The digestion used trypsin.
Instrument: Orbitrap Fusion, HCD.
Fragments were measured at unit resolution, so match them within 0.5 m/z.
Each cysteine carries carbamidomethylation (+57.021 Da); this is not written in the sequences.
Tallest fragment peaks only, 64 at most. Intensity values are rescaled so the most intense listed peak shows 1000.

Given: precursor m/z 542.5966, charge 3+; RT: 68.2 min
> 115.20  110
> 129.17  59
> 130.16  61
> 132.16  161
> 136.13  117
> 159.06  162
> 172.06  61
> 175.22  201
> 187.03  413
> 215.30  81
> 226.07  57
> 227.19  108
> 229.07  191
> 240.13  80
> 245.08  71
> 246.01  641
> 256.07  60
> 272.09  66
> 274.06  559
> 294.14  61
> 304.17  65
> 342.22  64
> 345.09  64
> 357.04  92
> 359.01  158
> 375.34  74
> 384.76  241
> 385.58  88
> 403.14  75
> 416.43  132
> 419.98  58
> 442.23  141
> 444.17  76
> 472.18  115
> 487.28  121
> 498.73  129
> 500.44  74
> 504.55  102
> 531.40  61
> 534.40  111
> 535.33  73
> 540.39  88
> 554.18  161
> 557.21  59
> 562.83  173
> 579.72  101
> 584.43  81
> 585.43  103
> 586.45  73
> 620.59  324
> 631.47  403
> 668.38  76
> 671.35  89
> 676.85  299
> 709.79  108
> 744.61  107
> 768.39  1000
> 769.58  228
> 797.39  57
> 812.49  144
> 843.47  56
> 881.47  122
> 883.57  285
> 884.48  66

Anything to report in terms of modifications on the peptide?
No reportable modification.

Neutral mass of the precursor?
Subtract 1.00728 from the m/z and multiply the result by 3: 1624.768 Da.

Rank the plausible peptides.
{"SWLDENLPHMVER": "99%"}

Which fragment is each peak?
175.22 [y_1], 304.17 [y_2], 403.14 [y_3], 534.40 [y_4], 671.35 [y_5], 768.39 [y_6], 384.76 [y_6 2+], 881.47 [y_7], 498.73 [y_8 2+], 562.83 [y_9 2+], 620.59 [y_10 2+], 676.85 [y_11 2+], 274.06 [b_2], 631.47 [b_5], 256.07 [b_2-H2O], 246.01 [a_2], 159.06 [imm. W], 769.58 [y_6 iso1]

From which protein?
DUF2497 domain-containing protein (KEC54_26845, A0AAX3WGY9), residues 173 to 185; it is shared, with other genes numbering 2.